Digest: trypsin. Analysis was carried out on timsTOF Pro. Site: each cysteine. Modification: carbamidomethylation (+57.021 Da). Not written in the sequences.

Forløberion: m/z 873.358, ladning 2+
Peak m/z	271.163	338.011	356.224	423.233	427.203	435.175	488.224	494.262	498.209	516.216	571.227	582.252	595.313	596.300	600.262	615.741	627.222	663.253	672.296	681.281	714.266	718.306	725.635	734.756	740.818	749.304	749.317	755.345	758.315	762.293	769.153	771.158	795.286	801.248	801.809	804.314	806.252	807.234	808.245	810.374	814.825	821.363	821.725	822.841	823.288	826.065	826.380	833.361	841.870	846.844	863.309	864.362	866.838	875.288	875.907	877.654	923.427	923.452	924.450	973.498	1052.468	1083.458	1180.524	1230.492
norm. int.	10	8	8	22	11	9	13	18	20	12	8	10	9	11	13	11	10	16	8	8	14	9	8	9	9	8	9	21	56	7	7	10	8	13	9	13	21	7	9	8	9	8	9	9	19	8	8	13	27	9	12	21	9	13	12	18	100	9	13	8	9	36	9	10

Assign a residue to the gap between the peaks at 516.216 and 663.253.
That is a gap of 147.037, so it matches methionine (M) with oxidation (residue mass 147.035).

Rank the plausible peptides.
TEN(deam)GLM(ox)CPACTATFR
How sure: 0.95
Other contenders: none

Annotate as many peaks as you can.
423.233 y3+, 494.262 y4+, 498.209 b5-H2O+, 516.216 b5+, 595.313 y5+, 615.741 y10++, 663.253 b6+, 672.296 y11++, 749.317 y13-H2O++, 755.345 y6+, 758.315 y13++, 806.252 b7-NH3+, 822.841 y14++, 823.288 b7+, 826.380 y7+, 864.362 precursor-H2O++, 923.427 y8+, 1083.458 y9+, 1230.492 y10+

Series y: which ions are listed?
y3, y4, y5, y6, y7, y8, y9, y10, y11, y13 and y14.

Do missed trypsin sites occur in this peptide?
Missed sites: 0.

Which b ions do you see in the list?
b5, b6 and b7.